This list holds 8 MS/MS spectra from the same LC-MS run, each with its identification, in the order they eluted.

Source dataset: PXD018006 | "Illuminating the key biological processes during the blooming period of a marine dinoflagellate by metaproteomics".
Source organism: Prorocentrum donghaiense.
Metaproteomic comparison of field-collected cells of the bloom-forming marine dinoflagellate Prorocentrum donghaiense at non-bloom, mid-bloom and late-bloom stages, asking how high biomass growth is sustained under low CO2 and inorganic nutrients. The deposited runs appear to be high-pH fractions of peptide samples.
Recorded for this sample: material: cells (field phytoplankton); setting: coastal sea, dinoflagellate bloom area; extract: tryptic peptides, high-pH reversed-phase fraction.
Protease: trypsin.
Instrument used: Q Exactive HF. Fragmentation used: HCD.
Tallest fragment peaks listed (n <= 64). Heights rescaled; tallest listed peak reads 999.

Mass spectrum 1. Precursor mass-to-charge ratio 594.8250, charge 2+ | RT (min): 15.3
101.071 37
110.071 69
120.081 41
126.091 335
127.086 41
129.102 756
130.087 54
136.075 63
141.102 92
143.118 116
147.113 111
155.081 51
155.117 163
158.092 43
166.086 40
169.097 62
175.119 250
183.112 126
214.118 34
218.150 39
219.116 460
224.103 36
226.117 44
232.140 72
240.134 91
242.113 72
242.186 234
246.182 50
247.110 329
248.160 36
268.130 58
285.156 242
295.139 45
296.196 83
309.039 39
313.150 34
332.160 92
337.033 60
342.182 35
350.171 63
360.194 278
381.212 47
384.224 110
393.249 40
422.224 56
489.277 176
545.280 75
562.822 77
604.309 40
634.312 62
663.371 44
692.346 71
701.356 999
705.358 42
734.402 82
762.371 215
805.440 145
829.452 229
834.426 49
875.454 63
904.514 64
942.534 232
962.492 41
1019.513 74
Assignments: 175.119: y1 +R; 489.277: y4 +NTV; 604.309: y5 +D; 701.356: y6 +P; 829.452: y7 +K; 942.534: y8 +L; 247.110: b2 +M(ox)V; 360.194: b3 +L; 158.092: y1-NH3; 183.112: b2-CH4SO; 296.196: b3-CH4SO; 342.182: b3-H2O; 219.116: a2; 562.822: precursor-CH4SO²⁺
Peptide: M(ox)VLKPDNTVR (confidence 0.99)
Matched intensity: 42%; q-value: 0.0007

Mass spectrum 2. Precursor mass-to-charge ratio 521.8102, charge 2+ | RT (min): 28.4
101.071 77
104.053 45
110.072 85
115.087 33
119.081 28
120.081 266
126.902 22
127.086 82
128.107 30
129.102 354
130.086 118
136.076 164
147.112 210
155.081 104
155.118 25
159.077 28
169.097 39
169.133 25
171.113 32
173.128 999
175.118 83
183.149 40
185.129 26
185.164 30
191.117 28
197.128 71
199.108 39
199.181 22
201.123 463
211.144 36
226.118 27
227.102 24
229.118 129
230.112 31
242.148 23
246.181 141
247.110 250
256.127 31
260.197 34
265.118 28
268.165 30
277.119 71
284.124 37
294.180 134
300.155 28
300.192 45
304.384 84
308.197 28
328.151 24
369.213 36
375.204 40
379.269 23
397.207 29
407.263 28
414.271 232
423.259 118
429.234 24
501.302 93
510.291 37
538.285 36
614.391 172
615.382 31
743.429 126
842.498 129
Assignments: 147.112: y1 +K; 246.181: y2 +V; 414.271: y4 +PA; 501.302: y5 +S; 614.391: y6 +L; 743.429: y7 +E; 842.498: y8 +V; 201.123: b2 +SI; 300.192: b3 +V; 429.234: b4 +E; 129.102: y1-H2O; 130.086: y1-NH3; 242.148: y5-H2O²⁺; 173.128: a2; 169.097: internal PA; 171.113: internal AV; 229.118: internal VE; 256.127: internal SPA; 268.165: internal PAV; 369.213: internal LSPA
Peptide: SIVELSPAVK (confidence 0.99)
Matched intensity: 58%; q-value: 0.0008

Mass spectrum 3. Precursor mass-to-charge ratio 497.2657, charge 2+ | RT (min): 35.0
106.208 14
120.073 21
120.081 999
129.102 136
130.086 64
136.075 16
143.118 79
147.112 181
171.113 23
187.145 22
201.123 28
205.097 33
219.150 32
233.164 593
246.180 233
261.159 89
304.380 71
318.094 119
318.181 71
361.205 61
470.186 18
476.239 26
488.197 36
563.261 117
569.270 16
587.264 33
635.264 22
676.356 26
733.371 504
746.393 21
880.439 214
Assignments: 147.112: y1 +K; 246.180: y2 +V; 361.205: y3 +D; 476.239: y4 +D; 563.261: y5 +S; 733.371: y7 +GL; 880.439: y8 +F; 261.159: b2 +IF; 318.181: b3 +G; 129.102: y1-H2O; 130.086: y1-NH3; 233.164: a2; 143.118: internal GL-CO; 171.113: internal GL; 201.123: internal LS; 205.097: internal FG; 318.094: internal SDD; 120.081: F immonium
Peptide: IFGLSDDVK (confidence 0.99)
Matched intensity: 91%; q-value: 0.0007

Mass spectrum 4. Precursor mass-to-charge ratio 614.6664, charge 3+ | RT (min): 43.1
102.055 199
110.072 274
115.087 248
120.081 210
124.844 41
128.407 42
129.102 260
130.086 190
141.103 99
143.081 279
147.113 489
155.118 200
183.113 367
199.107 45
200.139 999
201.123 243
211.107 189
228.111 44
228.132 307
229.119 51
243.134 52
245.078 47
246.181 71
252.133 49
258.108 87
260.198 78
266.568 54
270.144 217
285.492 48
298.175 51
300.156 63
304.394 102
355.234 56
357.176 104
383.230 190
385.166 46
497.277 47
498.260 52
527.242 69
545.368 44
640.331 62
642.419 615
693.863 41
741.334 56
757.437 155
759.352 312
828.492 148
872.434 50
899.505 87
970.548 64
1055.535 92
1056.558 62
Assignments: 147.113: y1 +K; 260.198: y2 +I; 545.368: y5 +TAI; 642.419: y6 +P; 757.437: y7 +D; 828.492: y8 +A; 899.505: y9 +A; 970.548: y10 +A; 759.352: b8; 872.434: b9 +I; 130.086: y1-NH3; 497.277: b6-H2O; 741.334: b8-H2O; 129.102: a2; 252.133: internal PTA-H2O; 258.108: internal AAD; 270.144: internal PTA; 300.156: internal DIA; 383.230: internal PTAI; 102.055: E immonium
Peptide: VGGTSIEDIAAADPTAIIK (confidence 0.99)
Matched intensity: 42%; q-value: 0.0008

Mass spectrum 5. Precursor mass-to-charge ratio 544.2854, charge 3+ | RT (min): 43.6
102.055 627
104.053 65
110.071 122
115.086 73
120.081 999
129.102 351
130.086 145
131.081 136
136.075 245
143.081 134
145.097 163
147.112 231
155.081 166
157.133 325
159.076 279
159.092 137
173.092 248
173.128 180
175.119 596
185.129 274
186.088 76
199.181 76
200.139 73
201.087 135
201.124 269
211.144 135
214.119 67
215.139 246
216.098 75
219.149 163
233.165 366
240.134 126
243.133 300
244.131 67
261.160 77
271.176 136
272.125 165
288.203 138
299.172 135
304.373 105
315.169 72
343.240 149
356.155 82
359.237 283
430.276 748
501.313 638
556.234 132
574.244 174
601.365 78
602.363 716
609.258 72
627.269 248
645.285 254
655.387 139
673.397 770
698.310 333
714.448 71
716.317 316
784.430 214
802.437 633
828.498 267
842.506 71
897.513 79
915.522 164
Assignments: 175.119: y1 +R; 288.203: y2 +L; 359.237: y3 +A; 430.276: y4 +A; 501.313: y5 +A; 602.363: y6 +T; 673.397: y7 +A; 802.437: y8 +E; 915.522: y9 +L; 159.076: b2 +TG; 216.098: b3 +G; 574.244: b7; 645.285: b8 +A; 716.317: b9 +A; 271.176: y2-NH3; 655.387: y7-H2O; 784.430: y8-H2O; 897.513: y9-H2O; 356.155: b5-H2O; 556.234: b7-H2O; 627.269: b8-H2O; 698.310: b9-H2O; 131.081: a2; 115.086: internal AA-CO; 143.081: internal AA; 145.097: internal AT-CO; 155.081: internal AT-H2O; 157.133: internal AL-CO; 173.092: internal AT; 185.129: internal AL; 201.087: internal AE; 214.119: internal AAA; 215.139: internal LE-CO; 243.133: internal LE; 272.125: internal AEA; 102.055: E immonium
Peptide: TGGSAEAAALEATAAALR (confidence 0.99)
Matched intensity: 67%; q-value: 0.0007

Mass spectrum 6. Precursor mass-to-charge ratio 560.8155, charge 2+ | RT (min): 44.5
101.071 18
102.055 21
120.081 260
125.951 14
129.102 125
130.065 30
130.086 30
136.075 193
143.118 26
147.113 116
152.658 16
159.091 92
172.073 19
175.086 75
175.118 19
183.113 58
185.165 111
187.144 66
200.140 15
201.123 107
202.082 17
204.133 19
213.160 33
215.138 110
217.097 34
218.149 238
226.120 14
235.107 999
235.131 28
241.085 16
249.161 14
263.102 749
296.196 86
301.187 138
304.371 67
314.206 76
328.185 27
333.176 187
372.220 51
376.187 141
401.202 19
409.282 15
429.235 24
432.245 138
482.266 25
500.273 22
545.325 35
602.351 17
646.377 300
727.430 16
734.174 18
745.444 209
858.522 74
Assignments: 147.113: y1 +K; 218.149: y2 +A; 333.176: y3 +D; 432.245: y4 +V; 545.325: y5 +I; 646.377: y6 +T; 745.444: y7 +V; 858.522: y8 +L; 263.102: b2 +DF; 376.187: b3 +L; 129.102: y1-H2O; 130.086: y1-NH3; 200.140: y2-H2O; 201.123: y2-NH3; 727.430: y7-H2O; 235.107: a2; 185.165: internal LV-CO; 187.144: internal TI-CO; 213.160: internal LV; 215.138: internal TI; 296.196: internal LVT-H2O; 314.206: internal LVT; 328.185: internal IVD; 429.235: internal TIVD; 120.081: F immonium
Peptide: DFLVTIVDAK (confidence 0.99)
Matched intensity: 80%; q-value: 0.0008

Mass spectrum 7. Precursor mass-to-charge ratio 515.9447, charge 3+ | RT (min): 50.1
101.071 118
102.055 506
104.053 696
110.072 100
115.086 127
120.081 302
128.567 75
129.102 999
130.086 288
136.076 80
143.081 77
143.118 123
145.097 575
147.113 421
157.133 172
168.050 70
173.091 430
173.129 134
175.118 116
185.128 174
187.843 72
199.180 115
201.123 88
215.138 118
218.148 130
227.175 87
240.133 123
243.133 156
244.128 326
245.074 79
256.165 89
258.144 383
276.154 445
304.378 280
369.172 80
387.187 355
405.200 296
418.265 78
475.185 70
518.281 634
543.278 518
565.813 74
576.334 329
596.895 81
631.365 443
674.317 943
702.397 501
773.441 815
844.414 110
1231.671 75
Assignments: 147.113: y1 +K; 276.154: y2 +E; 405.200: y3 +E; 518.281: y4 +L; 631.365: y5 +L; 702.397: y6 +A; 773.441: y7 +A; 543.278: b5; 674.317: b6 +M; 844.414: b8 +VA; 129.102: y1-H2O; 130.086: y1-NH3; 258.144: y2-H2O; 387.187: y3-H2O; 115.086: internal AA-CO; 143.081: internal AA; 157.133: internal AI-CO; 185.128: internal AI; 199.180: internal LL-CO; 215.138: internal LE-CO; 227.175: internal LL; 243.133: internal LE; 256.165: internal AAL; 475.185: internal IDDM; 102.055: E immonium; 104.053: M immonium
Peptide: KAIDDMVAALLEEK (confidence 0.99)
Matched intensity: 71%; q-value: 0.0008

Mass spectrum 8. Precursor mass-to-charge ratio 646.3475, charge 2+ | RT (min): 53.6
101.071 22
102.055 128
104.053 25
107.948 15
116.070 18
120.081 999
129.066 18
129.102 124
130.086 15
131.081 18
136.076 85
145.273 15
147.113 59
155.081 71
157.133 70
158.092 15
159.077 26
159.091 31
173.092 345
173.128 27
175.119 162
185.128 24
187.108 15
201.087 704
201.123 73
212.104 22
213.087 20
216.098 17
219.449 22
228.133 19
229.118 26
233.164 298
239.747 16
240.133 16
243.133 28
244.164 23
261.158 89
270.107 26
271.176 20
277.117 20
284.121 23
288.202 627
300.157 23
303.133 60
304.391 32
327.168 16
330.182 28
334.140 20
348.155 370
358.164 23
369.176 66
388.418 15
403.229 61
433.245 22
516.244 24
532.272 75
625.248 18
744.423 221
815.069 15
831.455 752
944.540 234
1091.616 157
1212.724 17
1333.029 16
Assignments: 175.119: y1 +R; 288.202: y2 +L; 403.229: y3 +D; 532.272: y4 +E; 744.423: y6 +VL; 831.455: y7 +S; 944.540: y8 +I; 1091.616: y9 +F; 201.087: b2 +AE; 348.155: b3 +F; 158.092: y1-NH3; 271.176: y2-NH3; 173.092: a2; 173.128: internal IS-CO; 187.108: internal SV; 201.123: internal IS; 229.118: internal DL; 233.164: internal FI-CO; 243.133: internal LE; 261.158: internal FI; 277.117: internal EF; 102.055: E immonium; 120.081: F immonium
Peptide: AEFISVLEDLR (confidence 0.99)
Matched intensity: 82%; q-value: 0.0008